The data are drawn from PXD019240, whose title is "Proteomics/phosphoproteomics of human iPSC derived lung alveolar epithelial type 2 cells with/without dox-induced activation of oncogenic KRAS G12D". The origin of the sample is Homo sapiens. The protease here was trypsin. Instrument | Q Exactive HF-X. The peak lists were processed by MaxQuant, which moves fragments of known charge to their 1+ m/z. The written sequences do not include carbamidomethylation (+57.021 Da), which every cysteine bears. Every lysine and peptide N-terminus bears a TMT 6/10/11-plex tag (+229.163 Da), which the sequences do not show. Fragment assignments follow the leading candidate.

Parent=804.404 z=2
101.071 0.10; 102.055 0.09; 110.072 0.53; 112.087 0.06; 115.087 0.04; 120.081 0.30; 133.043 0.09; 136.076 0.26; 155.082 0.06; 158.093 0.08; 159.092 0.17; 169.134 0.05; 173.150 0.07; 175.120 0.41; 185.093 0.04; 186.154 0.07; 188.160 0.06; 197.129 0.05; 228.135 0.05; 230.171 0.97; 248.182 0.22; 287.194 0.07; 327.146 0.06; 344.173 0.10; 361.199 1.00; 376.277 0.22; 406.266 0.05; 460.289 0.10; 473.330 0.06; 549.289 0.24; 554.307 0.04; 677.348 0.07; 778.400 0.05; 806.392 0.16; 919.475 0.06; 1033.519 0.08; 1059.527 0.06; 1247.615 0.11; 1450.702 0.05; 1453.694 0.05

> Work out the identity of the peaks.
361.199 y2 | 230.171 tag ion | 175.120 y1 | 120.081 imm. F | 549.289 b3 | 159.092 imm. W | 806.392 b5 | 1247.615 b9 | 101.071 imm. Q | 344.173 y2-NH3 | 102.055 imm. E | 158.093 y1-NH3 | 1033.519 b7 | 677.348 b4 | 287.194 b1 | 1059.527 y8 | 112.087 imm. R-NH3 | 919.475 b6 | 778.400 a5 | 228.135 int. LN | 406.266 a2

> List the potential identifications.
GFDQELNVDWR (high, 99%)